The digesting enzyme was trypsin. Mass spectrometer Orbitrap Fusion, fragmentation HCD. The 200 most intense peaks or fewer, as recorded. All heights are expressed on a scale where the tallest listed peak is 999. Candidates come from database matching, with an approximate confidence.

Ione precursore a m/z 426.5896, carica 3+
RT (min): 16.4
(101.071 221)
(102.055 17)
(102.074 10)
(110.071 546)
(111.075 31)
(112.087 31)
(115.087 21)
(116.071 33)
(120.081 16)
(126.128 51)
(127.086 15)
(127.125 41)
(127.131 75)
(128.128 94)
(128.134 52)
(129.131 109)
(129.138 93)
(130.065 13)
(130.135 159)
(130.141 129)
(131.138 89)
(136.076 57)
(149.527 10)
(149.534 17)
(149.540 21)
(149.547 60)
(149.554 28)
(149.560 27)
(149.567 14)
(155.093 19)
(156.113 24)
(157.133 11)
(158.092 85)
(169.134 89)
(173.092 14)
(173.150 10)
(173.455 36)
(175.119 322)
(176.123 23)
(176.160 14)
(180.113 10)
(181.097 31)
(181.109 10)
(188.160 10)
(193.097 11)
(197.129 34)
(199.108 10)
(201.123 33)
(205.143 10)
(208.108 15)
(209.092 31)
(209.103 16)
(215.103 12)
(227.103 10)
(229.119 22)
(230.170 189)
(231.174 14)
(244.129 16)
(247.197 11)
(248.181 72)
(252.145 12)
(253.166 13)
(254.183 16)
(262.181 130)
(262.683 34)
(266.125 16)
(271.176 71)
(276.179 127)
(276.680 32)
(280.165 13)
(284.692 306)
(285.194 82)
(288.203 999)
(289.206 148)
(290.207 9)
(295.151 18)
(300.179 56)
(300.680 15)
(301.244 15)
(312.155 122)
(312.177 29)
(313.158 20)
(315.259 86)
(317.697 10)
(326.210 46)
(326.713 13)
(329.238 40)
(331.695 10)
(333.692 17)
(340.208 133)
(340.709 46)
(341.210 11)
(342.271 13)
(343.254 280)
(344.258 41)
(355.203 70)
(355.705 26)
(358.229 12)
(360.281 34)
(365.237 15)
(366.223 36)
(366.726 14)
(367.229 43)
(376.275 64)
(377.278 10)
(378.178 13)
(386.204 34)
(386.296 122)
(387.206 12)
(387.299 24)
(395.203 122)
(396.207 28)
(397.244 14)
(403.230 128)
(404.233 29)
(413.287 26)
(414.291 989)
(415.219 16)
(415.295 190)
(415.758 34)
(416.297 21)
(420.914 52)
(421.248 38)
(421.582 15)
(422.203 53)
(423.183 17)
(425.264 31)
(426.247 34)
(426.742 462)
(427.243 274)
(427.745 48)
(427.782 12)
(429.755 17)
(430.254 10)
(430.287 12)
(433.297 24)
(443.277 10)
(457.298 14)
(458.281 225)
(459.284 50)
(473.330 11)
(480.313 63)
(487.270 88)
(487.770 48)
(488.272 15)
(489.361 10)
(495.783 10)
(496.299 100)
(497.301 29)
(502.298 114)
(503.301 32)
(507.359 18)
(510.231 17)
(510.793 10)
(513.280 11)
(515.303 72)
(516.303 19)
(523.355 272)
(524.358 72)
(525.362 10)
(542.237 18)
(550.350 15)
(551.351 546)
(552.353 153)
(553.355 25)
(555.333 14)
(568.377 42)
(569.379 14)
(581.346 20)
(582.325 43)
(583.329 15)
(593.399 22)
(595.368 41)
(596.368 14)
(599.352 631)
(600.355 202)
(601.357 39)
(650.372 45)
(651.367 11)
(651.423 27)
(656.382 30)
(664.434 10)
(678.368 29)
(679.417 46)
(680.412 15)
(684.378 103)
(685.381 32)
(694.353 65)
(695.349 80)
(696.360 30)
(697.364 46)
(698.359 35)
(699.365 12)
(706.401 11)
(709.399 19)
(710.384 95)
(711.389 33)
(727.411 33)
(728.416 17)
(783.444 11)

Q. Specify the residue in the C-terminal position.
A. R (arginine).

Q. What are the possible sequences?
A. (+229.16)-LAHQPVDLR
Reliability: very strong
Other contenders: none close

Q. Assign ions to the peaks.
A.
101.071 → imm Q
102.074 → imm Q isotope
110.071 → imm H
111.075 → imm H isotope
112.087 → imm R-NH3
126.128 → reporter
127.125 → reporter
127.131 → reporter
128.128 → reporter
128.134 → reporter
129.131 → reporter
129.138 → reporter
130.135 → reporter
130.141 → reporter
131.138 → reporter
158.092 → y1-NH3
169.134 → int. PV-CO
175.119 → y1
176.123 → y1 isotope
181.109 → int. AH-CO
197.129 → int. PV
201.123 → int. DL-CO
209.103 → int. AH
215.103 → int. VD
229.119 → int. DL
230.170 → whole tag
231.174 → whole tag isotope
266.125 → int. HQ
271.176 → y2-NH3
276.179 → b3^2
276.680 → b3^2 isotope
288.203 → y2
289.206 → y2 isotope
290.207 → y2 2nd isotope
300.179 → y5^2
300.680 → y5^2 isotope
312.155 → int. PVD
313.158 → int. PVD isotope
315.259 → a1
331.695 → b4-NH3^2
340.208 → b4^2
340.709 → b4^2 isotope
341.210 → b4^2 2nd isotope
343.254 → b1
344.258 → b1 isotope
355.203 → y6-H2O^2
355.705 → y6-H2O^2 isotope
386.204 → y3-NH3
386.296 → a2
387.206 → y3-NH3 isotope
387.299 → a2 isotope
403.230 → y3
404.233 → y3 isotope
414.291 → b2
415.295 → b2 isotope
416.297 → b2 2nd isotope
420.914 → precursor-NH3^3
421.248 → precursor-NH3^3 isotope
421.582 → precursor-NH3^3 2nd isotope
429.755 → b6-NH3^2
430.254 → b6-NH3^2 isotope
487.270 → b7-NH3^2
487.770 → b7-NH3^2 isotope
488.272 → b7-NH3^2 2nd isotope
495.783 → b7^2
502.298 → y4
503.301 → y4 isotope
523.355 → a3
524.358 → a3 isotope
525.362 → a3 2nd isotope
551.351 → b3
552.353 → b3 isotope
553.355 → b3 2nd isotope
581.346 → y5-H2O
582.325 → y5-NH3
583.329 → y5-NH3 isotope
599.352 → y5
600.355 → y5 isotope
601.357 → y5 2nd isotope
709.399 → y6-H2O
710.384 → y6-NH3
711.389 → y6-NH3 isotope
727.411 → y6
728.416 → y6 isotope

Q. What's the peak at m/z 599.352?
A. The signal at m/z 599.352 is annotated y5: the last 5 residues (PVDLR), charge 1+.